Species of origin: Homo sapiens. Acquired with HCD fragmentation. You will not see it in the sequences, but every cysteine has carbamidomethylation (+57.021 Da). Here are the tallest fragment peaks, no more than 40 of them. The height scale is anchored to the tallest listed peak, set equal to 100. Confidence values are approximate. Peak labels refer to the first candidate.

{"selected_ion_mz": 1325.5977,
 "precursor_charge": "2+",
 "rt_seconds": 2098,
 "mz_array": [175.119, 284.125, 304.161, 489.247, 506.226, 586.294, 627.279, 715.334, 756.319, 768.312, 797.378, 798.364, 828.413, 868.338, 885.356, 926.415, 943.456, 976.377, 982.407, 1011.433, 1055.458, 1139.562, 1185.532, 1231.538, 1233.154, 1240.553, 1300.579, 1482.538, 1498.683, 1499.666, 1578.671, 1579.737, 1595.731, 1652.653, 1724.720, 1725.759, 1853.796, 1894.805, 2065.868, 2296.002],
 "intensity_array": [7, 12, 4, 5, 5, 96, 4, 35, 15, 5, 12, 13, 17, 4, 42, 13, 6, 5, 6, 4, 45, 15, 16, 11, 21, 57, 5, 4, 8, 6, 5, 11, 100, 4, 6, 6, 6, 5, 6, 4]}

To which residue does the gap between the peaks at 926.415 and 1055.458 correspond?
Delta = 129.043; match: glutamate (E) (residue mass 129.043).

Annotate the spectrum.
175.119: y1
304.161: y2
489.247: y4
586.294: y5
715.334: y6
828.413: y7
943.456: y8
1185.532: y10
1300.579: y11
1498.683: y13
1595.731: y14
798.364: y14(2+)
1853.796: y16
1240.553: y22(2+)
797.378: b8
926.415: b9
1055.458: b10
1231.538: b12-18
284.125: int. PGE

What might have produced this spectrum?
VAPGESQQEEPPTDNQDIEPGQER
Match confidence: 0.99